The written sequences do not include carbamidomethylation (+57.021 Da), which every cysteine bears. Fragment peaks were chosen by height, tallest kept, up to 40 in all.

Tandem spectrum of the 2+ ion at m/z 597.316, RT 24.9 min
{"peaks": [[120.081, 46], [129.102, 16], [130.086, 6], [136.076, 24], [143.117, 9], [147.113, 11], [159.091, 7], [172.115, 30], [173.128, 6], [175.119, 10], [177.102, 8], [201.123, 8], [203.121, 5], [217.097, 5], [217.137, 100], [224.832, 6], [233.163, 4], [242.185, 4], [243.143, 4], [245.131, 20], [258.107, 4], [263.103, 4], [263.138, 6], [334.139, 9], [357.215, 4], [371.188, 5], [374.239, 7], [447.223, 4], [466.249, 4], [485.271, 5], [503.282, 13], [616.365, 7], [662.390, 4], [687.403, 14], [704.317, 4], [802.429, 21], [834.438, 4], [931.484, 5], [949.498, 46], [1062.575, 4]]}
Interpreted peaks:
  217.137 a2
  120.081 imm. F
  949.498 y8
  802.429 y7
  245.131 b2
  129.102 y1-H2O
  687.403 y6
  503.282 y4
  147.113 y1
  334.139 int(FDA)
  374.239 y3
  616.365 y5
  130.086 y1-NH3
  931.484 y8-H2O
  485.271 y4-H2O
  263.103 int(FD)
  466.249 y8-H2O²⁺
  1062.575 y9
  258.107 int(EQ)
  357.215 y3-NH3
  447.223 int(IFDA)
Proposed peptides: {"MIFDAIEQVK": 0.99}
Mods: none
Chemical formula: C54H88N12O16S
Monoisotopic mass: 1192.6162 Da
Intensity explained: 70%
Bond coverage: 8 of 9
Species: Arabidopsis thaliana
Observed mass: 1192.617 Da
Stretches of unproven order: Q8-V9

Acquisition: This sample is of Arabidopsis thaliana origin. The sample: material: anthers; time: flower stage 12-15; extract: immunoprecipitate. Protein cleavage by trypsin. Acquisition: HCD on LTQ.